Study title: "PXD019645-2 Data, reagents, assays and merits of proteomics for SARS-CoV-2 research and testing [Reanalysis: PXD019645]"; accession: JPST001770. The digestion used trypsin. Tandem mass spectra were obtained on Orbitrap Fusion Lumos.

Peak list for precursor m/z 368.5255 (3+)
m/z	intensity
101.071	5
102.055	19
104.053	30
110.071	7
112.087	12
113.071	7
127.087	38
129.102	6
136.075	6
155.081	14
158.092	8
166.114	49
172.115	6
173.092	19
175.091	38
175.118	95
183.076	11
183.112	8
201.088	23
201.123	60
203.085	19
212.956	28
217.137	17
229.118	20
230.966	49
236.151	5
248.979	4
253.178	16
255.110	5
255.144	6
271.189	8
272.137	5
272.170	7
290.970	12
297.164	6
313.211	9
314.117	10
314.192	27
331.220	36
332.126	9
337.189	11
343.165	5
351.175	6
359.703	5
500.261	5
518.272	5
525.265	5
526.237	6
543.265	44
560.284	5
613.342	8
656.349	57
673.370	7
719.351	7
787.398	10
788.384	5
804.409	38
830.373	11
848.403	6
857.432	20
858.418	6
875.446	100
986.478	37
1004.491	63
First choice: VEAMLNDRR, 0.99
Formula: C44H78N16O15S | Mass error: -0.6 ppm | Bond coverage: 7 of 8 | Observed mass: 1102.555 Da | Residues the ladder does not order: N6-D7
Fragment matches:
y1: 175.118
y2: 331.220
y2^2+: 166.114
y4: 560.284
y5: 673.370
y5^2+: 337.189
y6: 804.409
y7: 875.446
y8: 1004.491
b2: 229.118
y1-NH3: 158.092
y2-H2O: 313.211
y2-NH3: 314.192
y4-NH3: 543.265
y4-NH3^2+: 272.137
y5-NH3: 656.349
y7-H2O: 857.432
y7-NH3: 858.418
y8-H2O: 986.478
a2: 201.123
EA-CO internal: 173.092
AM-CO internal: 175.091
EA-H2O internal: 183.076
EA internal: 201.088
AM internal: 203.085
EAM-H2O internal: 314.117
EAM internal: 332.126
immonium E: 102.055
immonium M: 104.053
immonium R-NH3: 112.087